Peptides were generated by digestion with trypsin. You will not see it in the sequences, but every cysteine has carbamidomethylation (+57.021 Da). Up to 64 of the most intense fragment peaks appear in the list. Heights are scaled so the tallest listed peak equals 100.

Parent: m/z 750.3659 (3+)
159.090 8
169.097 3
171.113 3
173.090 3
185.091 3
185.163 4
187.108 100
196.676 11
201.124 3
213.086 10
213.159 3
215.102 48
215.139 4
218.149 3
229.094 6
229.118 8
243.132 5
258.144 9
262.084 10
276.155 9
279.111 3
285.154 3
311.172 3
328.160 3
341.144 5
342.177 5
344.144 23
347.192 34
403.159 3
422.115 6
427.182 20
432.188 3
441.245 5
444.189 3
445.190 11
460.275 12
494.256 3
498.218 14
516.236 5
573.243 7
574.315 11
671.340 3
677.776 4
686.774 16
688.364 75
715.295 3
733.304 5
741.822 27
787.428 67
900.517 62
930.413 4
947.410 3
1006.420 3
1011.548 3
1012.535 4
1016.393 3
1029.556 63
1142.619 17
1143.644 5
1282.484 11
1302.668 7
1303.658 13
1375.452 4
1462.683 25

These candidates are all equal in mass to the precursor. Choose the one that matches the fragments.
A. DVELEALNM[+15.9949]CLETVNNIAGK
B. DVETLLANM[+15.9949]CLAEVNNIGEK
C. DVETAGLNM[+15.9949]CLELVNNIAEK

The answer is C. Count the b and y ions that match: 2 for A, 4 for B and 16 for C.

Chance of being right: 0.99
Assignments: int. GL (171.113), int. TA (173.090), int. LV-28 (185.163), a2 (187.108), int. VE-28 (201.124), int. LV (213.159), b2 (215.102), int. LE-28 (215.139), int. NN (229.094), int. VE (229.118), int. LE (243.132), y2-18 (258.144), int. NM[+15.9949] (262.084), y2 (276.155), int. GLN (285.154), int. VNN (328.160), int. NNI (342.177), b3 (344.144), y3 (347.192), int. NM[+15.9949]C (422.115), b4-18 (427.182), int. GLNM[+15.9949] (432.188), int. LVNN (441.245), b4 (445.190), y4 (460.275), b5-18 (498.218), b5 (516.236), b6 (573.243), y5 (574.315), y6-17 (671.340), y6 (688.364), y7 (787.428), y8 (900.517), b9 (947.410), y9-18 (1011.548), y9-17 (1012.535), y9 (1029.556), y10 (1142.619), y11 (1302.668)